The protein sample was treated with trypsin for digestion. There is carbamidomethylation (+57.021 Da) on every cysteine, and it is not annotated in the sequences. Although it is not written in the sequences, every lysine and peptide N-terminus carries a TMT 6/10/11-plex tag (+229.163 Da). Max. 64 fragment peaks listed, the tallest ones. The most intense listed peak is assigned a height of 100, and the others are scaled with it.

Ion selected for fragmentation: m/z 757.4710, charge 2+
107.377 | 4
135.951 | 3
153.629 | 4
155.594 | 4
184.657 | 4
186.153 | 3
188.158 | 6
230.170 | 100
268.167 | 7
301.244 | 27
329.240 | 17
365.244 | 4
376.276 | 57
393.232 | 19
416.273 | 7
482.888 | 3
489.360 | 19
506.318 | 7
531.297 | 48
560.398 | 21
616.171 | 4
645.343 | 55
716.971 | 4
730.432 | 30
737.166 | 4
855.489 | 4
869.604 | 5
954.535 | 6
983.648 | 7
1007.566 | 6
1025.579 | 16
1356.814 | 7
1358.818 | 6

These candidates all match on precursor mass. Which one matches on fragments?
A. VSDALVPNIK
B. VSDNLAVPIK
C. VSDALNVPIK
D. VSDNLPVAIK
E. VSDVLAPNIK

Choose D, VSDNLPVAIK.

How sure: 98%
Marked peaks: 230.17 = cleaved tag, 268.17 = int PVA, 301.24 = a1, 329.24 = b1, 376.28 = y1, 416.27 = b2, 489.36 = y2, 531.30 = b3, 560.40 = y3, 645.34 = b4, 855.49 = b6, 869.60 = y6, 954.54 = b7, 983.65 = y7, 1007.57 = b8-H2O, 1025.58 = b8